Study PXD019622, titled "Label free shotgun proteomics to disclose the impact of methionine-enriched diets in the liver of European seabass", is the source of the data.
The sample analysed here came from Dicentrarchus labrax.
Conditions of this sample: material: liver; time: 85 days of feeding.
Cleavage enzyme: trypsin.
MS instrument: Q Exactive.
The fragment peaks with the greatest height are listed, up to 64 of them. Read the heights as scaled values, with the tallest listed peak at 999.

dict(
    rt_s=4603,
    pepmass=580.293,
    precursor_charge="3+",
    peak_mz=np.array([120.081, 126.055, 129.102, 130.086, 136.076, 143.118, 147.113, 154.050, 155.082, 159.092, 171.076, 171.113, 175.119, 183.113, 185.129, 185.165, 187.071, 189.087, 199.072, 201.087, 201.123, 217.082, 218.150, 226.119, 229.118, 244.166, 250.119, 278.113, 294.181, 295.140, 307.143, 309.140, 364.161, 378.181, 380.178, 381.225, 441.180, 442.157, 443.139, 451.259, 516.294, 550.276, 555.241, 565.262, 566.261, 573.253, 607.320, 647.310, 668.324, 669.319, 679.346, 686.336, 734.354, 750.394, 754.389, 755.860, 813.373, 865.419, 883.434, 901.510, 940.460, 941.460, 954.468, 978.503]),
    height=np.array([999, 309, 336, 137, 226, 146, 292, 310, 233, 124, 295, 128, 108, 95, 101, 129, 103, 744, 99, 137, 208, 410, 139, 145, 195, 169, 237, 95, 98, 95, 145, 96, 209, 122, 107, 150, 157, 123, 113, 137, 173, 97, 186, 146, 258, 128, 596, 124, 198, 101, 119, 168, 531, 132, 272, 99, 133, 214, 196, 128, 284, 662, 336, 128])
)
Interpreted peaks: y1 +K = 147.113, y2 +P = 244.166, y3 +H = 381.225, y5 +PE = 607.320, y6 +F = 754.389, y7 +E = 883.434, y8 +A = 954.468, b5 = 573.253, b6 +L = 686.336, y1-H2O = 129.102, y1-NH3 = 130.086, y7-H2O = 865.419, b2-NH3 = 199.072, b4-H2O = 442.157, b4-NH3 = 443.139, b5-H2O = 555.241, b6-H2O = 668.324, int(PEH) = 364.161, immonium F = 120.081
Candidate sequences:
* QSEDILVAEFPEHPK [99%]
PTMs: none | Molecular formula: C78H119N19O26 | Explained intensity: 36% | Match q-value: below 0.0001 | From protein: Prolyl endopeptidase (LOC127358302, A0A8P4K7C4) | Location: 232-246 | Neutral mass: 1737.857 Da | Order not shown by the fragments: Q1-I5, P11-E12